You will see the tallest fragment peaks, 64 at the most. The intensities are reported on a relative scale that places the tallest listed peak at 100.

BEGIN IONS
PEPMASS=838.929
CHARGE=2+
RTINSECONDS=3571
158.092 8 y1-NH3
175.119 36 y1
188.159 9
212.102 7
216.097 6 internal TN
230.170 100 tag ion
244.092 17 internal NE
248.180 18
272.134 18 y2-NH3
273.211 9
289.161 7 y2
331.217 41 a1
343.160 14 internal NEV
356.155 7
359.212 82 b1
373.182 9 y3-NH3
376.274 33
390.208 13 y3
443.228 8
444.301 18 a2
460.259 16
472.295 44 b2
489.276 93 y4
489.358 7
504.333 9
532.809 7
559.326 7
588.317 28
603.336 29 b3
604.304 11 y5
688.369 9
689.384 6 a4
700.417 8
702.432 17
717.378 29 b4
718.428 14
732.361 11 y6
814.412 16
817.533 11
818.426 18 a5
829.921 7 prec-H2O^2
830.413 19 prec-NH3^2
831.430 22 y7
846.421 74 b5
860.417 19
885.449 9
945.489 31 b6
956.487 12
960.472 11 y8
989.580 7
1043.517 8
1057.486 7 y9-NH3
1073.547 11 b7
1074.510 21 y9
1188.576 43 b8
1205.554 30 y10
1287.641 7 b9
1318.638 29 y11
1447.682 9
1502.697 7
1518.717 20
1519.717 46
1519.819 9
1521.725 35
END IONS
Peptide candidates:
* [TMT6plex]-EIMNEVQDVTNR - confident
PTMs: a TMT 6/10/11-plex tag on the N-terminus
Monoisotopic mass: 1675.8402 Da
Bond coverage: 11 of 11
From protein: Golgin-245 (Golgin245, Q9W1R3)
Taxon: Drosophila melanogaster
Observed mass: 1675.843 Da
Residues the ladder does not order: none

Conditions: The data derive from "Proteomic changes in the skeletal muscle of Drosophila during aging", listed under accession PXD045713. Sample species: Drosophila melanogaster. Experimental condition: run type: fraction series; strain: w1118; material: thorax (skeletal muscle), male; mixed conditions: age 1 week and 8 weeks; fraction: 5. enzyme=trypsin. Fragmentation by HCD; spectra measured on Orbitrap Fusion.